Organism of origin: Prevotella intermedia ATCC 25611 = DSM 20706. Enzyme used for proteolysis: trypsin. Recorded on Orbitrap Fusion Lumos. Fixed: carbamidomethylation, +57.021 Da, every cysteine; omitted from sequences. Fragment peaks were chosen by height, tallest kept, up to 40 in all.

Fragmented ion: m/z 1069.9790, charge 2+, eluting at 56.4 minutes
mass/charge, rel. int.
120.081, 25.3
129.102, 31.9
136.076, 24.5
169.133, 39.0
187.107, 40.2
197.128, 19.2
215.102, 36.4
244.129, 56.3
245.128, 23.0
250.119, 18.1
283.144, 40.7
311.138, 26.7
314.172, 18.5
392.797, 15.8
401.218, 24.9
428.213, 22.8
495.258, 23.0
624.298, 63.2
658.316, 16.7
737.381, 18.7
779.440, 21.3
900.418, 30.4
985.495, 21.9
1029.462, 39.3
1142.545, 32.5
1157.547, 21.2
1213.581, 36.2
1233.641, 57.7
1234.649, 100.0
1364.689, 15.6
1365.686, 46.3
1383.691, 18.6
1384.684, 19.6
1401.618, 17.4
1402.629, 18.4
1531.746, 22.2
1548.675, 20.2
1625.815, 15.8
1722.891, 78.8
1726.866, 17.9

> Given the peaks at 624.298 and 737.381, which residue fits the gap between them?
The interval measures 113.083 and matches leucine or isoleucine (L/I), residue mass 113.084.

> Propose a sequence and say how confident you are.
DVVNYFDEGDTFIFNDTK
Posterior probability: 0.99

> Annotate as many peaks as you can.
120.081 -> immonium F, 129.102 -> y1-H2O, 136.076 -> immonium Y, 187.107 -> a2, 215.102 -> b2, 314.172 -> b3, 428.213 -> b4, 624.298 -> y5, 737.381 -> y6, 985.495 -> y8, 1157.547 -> y10, 1401.618 -> y12, 1402.629 -> y12 isotope, 1548.675 -> y13

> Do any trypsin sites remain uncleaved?
None.

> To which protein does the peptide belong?
tRNA preQ1(34) S-adenosylmethionine ribosyltransferase-isomerase QueA (CTI16_02305, A0AAJ3RRL7), residues 78 to 95 (not unique: other genes encoding it, 11).

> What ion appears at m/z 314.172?
Identity of m/z 314.172: b3 - the first 3 residues (DVV), charge 1+.